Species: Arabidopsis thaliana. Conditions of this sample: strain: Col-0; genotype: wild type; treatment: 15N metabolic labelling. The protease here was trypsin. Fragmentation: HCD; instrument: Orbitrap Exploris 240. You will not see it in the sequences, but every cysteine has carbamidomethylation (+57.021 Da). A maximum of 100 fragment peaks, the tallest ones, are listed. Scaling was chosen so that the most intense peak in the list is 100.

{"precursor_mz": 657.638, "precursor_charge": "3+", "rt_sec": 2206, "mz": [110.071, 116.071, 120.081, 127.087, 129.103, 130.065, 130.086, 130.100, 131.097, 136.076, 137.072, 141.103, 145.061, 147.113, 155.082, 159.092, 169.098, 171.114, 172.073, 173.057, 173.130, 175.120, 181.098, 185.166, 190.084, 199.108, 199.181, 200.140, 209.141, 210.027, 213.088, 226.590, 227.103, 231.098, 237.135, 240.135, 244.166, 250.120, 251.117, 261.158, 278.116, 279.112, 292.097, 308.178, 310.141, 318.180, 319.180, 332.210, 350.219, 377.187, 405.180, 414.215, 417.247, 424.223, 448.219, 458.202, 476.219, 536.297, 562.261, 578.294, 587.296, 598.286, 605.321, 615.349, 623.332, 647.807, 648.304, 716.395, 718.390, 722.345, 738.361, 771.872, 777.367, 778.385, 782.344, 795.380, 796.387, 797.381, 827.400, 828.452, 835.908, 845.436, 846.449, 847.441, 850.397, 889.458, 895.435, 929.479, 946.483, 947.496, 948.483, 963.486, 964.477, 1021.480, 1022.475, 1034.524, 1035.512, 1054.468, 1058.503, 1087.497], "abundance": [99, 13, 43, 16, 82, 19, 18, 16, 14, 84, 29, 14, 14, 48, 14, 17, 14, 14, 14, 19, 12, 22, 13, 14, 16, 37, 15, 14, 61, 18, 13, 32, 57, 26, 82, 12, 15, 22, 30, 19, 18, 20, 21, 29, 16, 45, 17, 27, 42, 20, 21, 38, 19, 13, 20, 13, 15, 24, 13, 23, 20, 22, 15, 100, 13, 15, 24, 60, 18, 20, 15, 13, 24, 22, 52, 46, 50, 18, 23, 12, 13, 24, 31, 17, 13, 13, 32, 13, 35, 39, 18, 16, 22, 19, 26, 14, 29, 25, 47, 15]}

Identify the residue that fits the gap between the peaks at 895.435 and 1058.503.
A difference of 163.068 is observed; it matches tyrosine (Y), residue mass 163.063.

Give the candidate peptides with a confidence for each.
DGQQVTFHYIGYNESGR (very strong)

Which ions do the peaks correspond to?
- imm. H, 110.07
- imm. F, 120.08
- imm. Y, 136.08
- a2, 145.06
- b2, 173.06
- y1, 175.12
- y3, 319.18
- internal-HYI, 414.22
- y4, 448.22
- y5, 562.26
- y10(2+), 598.29
- y12(2+), 722.35
- y13(2+), 771.87
- y7, 782.34
- y14-NH3(2+), 827.40
- y14(2+), 835.91
- y8, 895.44
- y9, 1058.50

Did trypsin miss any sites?
No.

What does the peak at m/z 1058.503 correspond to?
The annotation at m/z 1058.503 is y9, which stands for the last 9 residues (YIGYNESGR), charge 1+.

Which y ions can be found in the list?
y1, y3, y4, y5, y7, y8, y9, y10, y12, y13 and y14.